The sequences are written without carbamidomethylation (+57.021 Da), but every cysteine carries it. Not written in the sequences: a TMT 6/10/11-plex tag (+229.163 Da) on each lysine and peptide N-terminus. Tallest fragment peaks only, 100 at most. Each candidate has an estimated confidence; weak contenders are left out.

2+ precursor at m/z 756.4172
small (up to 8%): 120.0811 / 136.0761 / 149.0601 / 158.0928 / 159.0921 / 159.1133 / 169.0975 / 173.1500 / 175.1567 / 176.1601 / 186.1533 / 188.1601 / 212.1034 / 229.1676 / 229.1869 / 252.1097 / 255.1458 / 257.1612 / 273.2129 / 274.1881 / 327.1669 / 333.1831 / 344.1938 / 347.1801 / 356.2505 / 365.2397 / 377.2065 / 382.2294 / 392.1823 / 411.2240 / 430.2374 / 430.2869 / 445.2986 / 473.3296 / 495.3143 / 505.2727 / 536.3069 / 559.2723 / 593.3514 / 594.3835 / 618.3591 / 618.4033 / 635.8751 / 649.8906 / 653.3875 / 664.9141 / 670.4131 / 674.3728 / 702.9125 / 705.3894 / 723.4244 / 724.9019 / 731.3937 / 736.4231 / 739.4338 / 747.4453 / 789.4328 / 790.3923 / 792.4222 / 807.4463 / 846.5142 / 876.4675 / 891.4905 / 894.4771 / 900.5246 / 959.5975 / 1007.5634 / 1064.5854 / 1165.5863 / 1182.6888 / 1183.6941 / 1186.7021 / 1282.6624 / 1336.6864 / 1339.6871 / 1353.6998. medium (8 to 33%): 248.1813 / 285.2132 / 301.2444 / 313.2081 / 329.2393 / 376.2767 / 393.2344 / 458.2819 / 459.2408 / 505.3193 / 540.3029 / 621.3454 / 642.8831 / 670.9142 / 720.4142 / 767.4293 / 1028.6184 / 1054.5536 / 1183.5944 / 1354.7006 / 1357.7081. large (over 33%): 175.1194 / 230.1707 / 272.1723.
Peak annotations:
136.08,Imm-Y
158.09,y1-NH3
175.12,y1
230.17,intact tag
257.16,y2-NH3
274.19,y2
301.24,a1
329.24,b1
344.19,y3-NH3
392.18,EYV internal
430.24,y4-H2O
430.29,a2
458.28,b2
505.27,y5
593.35,a3
618.36,y6
621.35,b3
705.39,y7
720.41,b4
789.43,b5-H2O
792.42,y8
807.45,b5
876.47,b6-H2O
891.49,y9
894.48,b6
1007.56,b7
1054.55,y10
1064.59,b8
1165.59,y11-H2O
1183.59,y11
Peptide: VEYVSSLGSSVR (0.99)
Molecular formula: C63[13C]4H111N16[15N]O22 | Monoisotopic mass: 1510.8194 Da | Mass error: +0.3 ppm | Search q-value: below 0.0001 | Organism: Mus musculus | Stretches of unproven order: none

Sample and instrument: The material is from Mus musculus. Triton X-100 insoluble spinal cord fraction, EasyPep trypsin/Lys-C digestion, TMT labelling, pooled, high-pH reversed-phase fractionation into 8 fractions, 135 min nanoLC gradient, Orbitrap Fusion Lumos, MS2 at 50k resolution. For digestion, trypsin was used. MS instrument: Orbitrap Fusion Lumos.